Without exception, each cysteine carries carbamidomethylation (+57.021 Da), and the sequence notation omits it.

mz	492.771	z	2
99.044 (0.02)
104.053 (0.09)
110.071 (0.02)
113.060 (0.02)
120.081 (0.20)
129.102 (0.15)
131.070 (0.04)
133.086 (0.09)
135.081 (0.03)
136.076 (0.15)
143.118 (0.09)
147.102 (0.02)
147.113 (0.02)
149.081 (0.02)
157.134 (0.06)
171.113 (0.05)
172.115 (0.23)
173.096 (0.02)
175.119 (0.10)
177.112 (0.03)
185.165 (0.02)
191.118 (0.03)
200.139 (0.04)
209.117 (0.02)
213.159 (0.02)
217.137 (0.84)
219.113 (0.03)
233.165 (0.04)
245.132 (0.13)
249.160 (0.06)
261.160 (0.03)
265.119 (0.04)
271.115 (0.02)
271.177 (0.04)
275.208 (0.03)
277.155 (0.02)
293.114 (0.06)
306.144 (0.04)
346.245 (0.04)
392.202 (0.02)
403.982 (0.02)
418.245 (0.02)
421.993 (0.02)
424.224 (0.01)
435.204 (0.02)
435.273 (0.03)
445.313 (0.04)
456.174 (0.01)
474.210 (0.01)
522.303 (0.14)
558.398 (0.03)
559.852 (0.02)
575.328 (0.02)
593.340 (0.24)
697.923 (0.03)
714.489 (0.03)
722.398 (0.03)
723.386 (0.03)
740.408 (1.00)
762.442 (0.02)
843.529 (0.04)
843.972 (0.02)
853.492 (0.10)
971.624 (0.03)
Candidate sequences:
#1 MIFASFIR	99%
Modified residues: none | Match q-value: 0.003 | Residues whose order the peaks leave open: F6-I7
Fragment annotation:
99.044 (0.02) (?)
104.053 (0.09) (M immonium)
110.071 (0.02) (?)
113.060 (0.02) (?)
120.081 (0.20) (F immonium)
129.102 (0.15) (?)
131.070 (0.04) (?)
133.086 (0.09) (?)
135.081 (0.03) (?)
136.076 (0.15) (?)
143.118 (0.09) (?)
147.102 (0.02) (?)
147.113 (0.02) (?)
149.081 (0.02) (?)
157.134 (0.06) (?)
171.113 (0.05) (?)
172.115 (0.23) (?)
173.096 (0.02) (?)
175.119 (0.10) (y1+)
177.112 (0.03) (?)
185.165 (0.02) (?)
191.118 (0.03) (internal FA-CO)
200.139 (0.04) (?)
209.117 (0.02) (?)
213.159 (0.02) (?)
217.137 (0.84) (a2+)
219.113 (0.03) (internal FA)
233.165 (0.04) (internal IF-CO)
245.132 (0.13) (b2+)
249.160 (0.06) (?)
261.160 (0.03) (internal IF)
265.119 (0.04) (?)
271.115 (0.02) (?)
271.177 (0.04) (y2-NH3+)
275.208 (0.03) (?)
277.155 (0.02) (?)
293.114 (0.06) (?)
306.144 (0.04) (internal FAS)
346.245 (0.04) (?)
392.202 (0.02) (b3+)
403.982 (0.02) (?)
418.245 (0.02) (y3-NH3+)
421.993 (0.02) (?)
424.224 (0.01) (?)
435.204 (0.02) (?)
435.273 (0.03) (y3+)
445.313 (0.04) (?)
456.174 (0.01) (?)
474.210 (0.01) (?)
522.303 (0.14) (y4+)
558.398 (0.03) (?)
559.852 (0.02) (?)
575.328 (0.02) (y5-H2O+)
593.340 (0.24) (y5+)
697.923 (0.03) (?)
714.489 (0.03) (?)
722.398 (0.03) (y6-H2O+)
723.386 (0.03) (y6-NH3+)
740.408 (1.00) (y6+)
762.442 (0.02) (?)
843.529 (0.04) (?)
843.972 (0.02) (?)
853.492 (0.10) (y7+)
971.624 (0.03) (?)

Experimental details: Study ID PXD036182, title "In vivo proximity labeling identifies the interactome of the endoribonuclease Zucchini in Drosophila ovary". The analysed material came from Drosophila melanogaster. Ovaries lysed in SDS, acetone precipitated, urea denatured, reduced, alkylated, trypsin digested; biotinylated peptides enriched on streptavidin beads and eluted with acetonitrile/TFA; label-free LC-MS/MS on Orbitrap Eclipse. Recorded for this sample: material: ovary; extract: streptavidin-enriched biotinylated peptides. Peptides were produced with trypsin as the protease. Fragmentation was carried out by HCD, with Orbitrap Eclipse as the instrument.